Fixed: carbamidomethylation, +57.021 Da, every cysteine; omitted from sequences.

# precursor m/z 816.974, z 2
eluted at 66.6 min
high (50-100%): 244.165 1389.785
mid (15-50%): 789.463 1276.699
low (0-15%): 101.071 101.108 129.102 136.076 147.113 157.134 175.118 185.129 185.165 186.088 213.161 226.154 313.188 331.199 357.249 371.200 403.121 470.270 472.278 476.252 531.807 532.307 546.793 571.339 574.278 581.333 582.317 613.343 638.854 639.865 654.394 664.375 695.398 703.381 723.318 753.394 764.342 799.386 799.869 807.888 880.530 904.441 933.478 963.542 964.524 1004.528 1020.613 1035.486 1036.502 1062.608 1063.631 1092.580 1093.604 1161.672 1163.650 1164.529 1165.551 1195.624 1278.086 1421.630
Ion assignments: 101.071 -> imm(Q) | 101.108 -> imm(K) | 129.102 -> y1-H2O | 147.113 -> y1 | 157.134 -> a2 | 185.129 -> b2 | 226.154 -> y2-H2O | 244.165 -> y2 | 313.188 -> b3 | 357.249 -> y3 | 472.278 -> y4 | 531.807 -> b11^2 | 532.307 -> b11^2 iso1 | 571.339 -> y5 | 581.333 -> b12^2 | 613.343 -> b6 | 638.854 -> b13^2 | 695.398 -> b14^2 | 963.542 -> b10 | 1020.613 -> y10 | 1062.608 -> b11 | 1161.672 -> b12 | 1276.699 -> b13 | 1389.785 -> b14
Candidate sequences:
- IAQSGRPGPVVVDIPK (confidence 99%)
Intensity explained: 72%
Bond coverage: 9 of 15
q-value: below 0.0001
Observed mass: 1631.933 Da
Stretches of unproven order: I1-A2, S4-R6, P7-V10

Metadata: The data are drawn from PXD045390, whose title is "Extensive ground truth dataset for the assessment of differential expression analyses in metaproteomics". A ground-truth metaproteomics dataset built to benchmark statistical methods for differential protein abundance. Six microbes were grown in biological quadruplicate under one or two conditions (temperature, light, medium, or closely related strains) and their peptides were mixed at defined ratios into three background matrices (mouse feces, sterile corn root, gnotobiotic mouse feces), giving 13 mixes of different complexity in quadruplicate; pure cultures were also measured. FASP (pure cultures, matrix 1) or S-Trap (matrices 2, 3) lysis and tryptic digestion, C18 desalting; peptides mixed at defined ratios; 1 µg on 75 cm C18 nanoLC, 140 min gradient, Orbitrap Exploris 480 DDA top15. The proteins underwent trypsin digestion. Peptides were fragmented with HCD and the spectra were recorded on Orbitrap Exploris 480.